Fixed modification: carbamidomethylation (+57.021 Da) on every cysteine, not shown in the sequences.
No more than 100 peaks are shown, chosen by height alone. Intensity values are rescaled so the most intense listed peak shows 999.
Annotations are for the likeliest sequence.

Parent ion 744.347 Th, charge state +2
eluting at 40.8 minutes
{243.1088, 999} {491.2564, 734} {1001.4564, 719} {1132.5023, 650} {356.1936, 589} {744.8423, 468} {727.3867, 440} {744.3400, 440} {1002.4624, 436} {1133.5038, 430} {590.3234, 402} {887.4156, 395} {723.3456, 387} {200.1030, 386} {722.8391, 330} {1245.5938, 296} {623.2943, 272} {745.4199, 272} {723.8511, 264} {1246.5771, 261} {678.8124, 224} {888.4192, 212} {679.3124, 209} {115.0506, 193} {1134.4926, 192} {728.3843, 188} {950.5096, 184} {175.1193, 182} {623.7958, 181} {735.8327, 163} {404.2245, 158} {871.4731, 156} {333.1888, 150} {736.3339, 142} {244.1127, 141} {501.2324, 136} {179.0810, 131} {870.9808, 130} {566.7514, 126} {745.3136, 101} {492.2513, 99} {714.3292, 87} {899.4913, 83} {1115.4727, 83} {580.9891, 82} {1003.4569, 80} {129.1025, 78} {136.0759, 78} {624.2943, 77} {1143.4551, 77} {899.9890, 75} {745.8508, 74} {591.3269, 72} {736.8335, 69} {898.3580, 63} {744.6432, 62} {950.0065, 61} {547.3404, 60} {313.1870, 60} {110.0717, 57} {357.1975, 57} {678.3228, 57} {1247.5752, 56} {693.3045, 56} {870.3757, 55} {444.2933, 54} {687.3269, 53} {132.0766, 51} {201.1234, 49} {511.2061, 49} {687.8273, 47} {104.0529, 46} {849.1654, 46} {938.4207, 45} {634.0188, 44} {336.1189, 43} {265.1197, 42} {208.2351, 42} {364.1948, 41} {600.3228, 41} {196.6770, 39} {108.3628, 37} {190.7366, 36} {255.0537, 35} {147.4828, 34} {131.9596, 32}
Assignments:
- 175.1193: y1 +R
- 333.1888: y3 +GT
- 404.2245: y4 +A
- 491.2564: y5 +S
- 590.3234: y6 +V
- 727.3867: y7 +H
- 364.1948: y7(2+)
- 887.4156: y8 +C
- 1001.4564: y9 +N
- 501.2324: y9(2+)
- 1132.5023: y10 +M
- 566.7514: y10(2+)
- 1245.5938: y11 +L
- 623.2943: y11(2+)
- 687.3269: y12(2+) +Q
- 115.0506: b1 +[Carbamyl]-A
- 243.1088: b2 +Q
- 356.1936: b3 +L
- 898.3580: b7
- 1115.4727: y10-NH3
- 678.3228: y12-H2O(2+)
- 678.8124: y12-NH3(2+)
- 870.3757: a7
- 735.8327: prec-NH3(2+)
- 511.2061: internal-NCHV
- 104.0529: imm(M)
- 110.0717: imm(H)
- 244.1127: b2 13C
- 357.1975: b3 13C
- 591.3269: y6 13C
- 623.7958: y11(2+) 13C
- 624.2943: y11(2+) 13C2
- 679.3124: y12-NH3(2+) 13C
- 687.8273: y12(2+) 13C
- 728.3843: y7 13C
- 736.3339: prec-NH3(2+) 13C
- 736.8335: prec-NH3(2+) 13C2
- 888.4192: y8 13C
- 1002.4624: y9 13C
- 1003.4569: y9 13C2
- 1133.5038: y10 13C
Ranking: {"[Carbamyl]-AQLMNCHVSAGTR": 0.99}
Modified residues: carbamylation on the N-terminus | Formula: C58H98N22O20S2 | Theoretical neutral mass: 1486.6769 Da | Bonds covered: 11 of 12 | Protein's organism: Homo sapiens | Observed mass: 1486.679 Da

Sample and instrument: Derived from Homo sapiens. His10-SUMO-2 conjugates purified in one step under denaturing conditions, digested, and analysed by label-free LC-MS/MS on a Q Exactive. Sample details: strain: U2OS; treatment: untreated; time: 0 h; extract: His10-SUMO-2 conjugate purification (denaturing). Proteins were digested with trypsin. Fragmentation mode: HCD.